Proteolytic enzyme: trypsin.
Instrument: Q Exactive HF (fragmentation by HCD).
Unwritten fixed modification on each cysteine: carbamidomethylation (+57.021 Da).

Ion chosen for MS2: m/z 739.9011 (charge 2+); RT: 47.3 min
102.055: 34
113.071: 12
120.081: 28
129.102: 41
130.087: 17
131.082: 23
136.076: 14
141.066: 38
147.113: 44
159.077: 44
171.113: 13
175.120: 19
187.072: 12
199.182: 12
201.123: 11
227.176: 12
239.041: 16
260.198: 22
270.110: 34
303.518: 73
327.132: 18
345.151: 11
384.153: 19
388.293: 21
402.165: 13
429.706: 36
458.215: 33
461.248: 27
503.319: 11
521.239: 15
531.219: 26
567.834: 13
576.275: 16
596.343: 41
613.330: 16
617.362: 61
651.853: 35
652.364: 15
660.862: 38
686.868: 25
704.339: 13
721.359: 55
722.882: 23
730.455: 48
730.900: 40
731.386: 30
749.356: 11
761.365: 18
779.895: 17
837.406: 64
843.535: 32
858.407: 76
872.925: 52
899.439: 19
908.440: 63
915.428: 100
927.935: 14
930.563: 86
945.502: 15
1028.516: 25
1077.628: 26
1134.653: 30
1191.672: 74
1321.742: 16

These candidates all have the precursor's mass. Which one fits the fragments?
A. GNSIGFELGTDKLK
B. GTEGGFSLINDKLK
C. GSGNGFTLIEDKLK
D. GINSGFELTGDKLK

B - GTEGGFSLINDKLK. Looking at matched b and y ions, we get 5 for A, 17 for B, 4 for C and 6 for D.

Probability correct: 0.99
Matched peaks: {"930.563": "y8", "1191.672": "y11", "617.362": "y5", "721.359": "a8", "730.455": "y6", "159.077": "b2", "147.113": "y1", "129.102": "y1-H2O", "596.343": "y11^2", "730.900": "precursor-H2O^2", "660.862": "y12^2", "141.066": "b2-H2O", "651.853": "y12-H2O^2", "270.110": "b3-H2O", "102.055": "immonium E", "843.535": "y7", "1134.653": "y10", "731.386": "precursor-NH3^2", "120.081": "immonium F", "531.219": "b6-H2O", "1077.628": "y9", "131.082": "a2", "260.198": "y2", "388.293": "y3", "384.153": "b5-H2O", "327.132": "b4-H2O", "130.087": "y1-NH3", "567.834": "y10^2", "402.165": "b5", "199.182": "int LI-CO", "227.176": "int LI", "187.072": "int EG", "749.356": "b8", "503.319": "y4", "201.123": "int SL"}